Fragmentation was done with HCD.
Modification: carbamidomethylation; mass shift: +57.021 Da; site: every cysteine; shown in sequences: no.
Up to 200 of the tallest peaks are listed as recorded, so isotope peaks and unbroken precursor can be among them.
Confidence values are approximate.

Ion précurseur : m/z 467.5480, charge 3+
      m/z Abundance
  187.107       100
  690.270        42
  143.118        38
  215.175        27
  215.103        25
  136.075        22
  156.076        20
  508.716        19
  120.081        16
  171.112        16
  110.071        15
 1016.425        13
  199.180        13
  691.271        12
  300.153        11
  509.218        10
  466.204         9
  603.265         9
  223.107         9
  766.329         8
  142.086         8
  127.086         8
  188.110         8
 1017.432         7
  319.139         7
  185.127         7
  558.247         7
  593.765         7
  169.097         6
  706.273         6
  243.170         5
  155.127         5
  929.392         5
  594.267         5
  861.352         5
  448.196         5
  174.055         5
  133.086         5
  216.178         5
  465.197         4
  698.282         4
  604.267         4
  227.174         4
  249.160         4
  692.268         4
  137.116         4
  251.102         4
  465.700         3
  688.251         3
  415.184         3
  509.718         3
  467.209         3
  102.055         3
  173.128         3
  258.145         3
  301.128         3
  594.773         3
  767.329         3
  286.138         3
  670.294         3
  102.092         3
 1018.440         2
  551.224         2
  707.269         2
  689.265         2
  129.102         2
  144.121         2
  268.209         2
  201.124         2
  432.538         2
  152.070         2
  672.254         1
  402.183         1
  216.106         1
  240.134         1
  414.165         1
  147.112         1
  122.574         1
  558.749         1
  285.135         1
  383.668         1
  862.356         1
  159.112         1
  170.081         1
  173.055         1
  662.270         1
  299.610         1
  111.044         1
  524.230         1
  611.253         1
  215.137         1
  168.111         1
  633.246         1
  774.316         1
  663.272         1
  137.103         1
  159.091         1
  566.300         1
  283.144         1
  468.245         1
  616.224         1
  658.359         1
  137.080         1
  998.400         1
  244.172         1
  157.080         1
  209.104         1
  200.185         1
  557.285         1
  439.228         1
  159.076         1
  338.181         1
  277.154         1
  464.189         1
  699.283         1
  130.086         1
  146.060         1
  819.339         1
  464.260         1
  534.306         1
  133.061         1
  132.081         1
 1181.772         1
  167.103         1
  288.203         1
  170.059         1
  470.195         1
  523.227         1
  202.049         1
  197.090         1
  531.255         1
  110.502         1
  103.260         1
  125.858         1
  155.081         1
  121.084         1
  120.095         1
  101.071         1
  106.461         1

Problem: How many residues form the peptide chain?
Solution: It has 11 residues.

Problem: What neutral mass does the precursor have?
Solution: In daltons, 1399.622, from (m/z − 1.00728) × 3.

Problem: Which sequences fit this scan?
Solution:
1. DVAVSYYHFYH (prob. 0.99)

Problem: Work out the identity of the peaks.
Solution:
187.107	a2
143.118	VA-CO internal
215.103	b2
136.075	imm Y
156.076	y1
508.716	y7²⁺
120.081	imm F
171.112	VA internal
110.071	imm H
1016.425	y7
509.218	y7²⁺ M+1
603.265	y4
223.107	SY-CO internal
766.329	y5
188.110	a2 M+1
1017.432	y7 M+1
319.139	y2
558.247	y8²⁺
593.765	y9²⁺
929.392	y6
594.267	y9²⁺ M+1
448.196	y3-H2O
465.197	y6²⁺
604.267	y4 M+1
251.102	SY internal
465.700	y6²⁺ M+1
509.718	y7²⁺ M+2
258.145	a3
301.128	y2-H2O
594.773	y9²⁺ M+2
767.329	y5 M+1
286.138	b3
1018.440	y7 M+2
551.224	SYYH internal
144.121	VA-CO internal M+1
216.106	b2 M+1
414.165	SYY internal
558.749	y8²⁺ M+1
285.135	HF internal
383.668	y5²⁺
137.080	imm Y M+1
157.080	y1 M+1
464.189	YYH internal
197.090	b2-H2O
121.084	imm F M+1

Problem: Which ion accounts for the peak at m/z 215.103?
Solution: At m/z 215.103 the ion is b2, which denotes the first 2 residues (DV), charge 1+.

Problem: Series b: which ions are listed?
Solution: b2 and b3.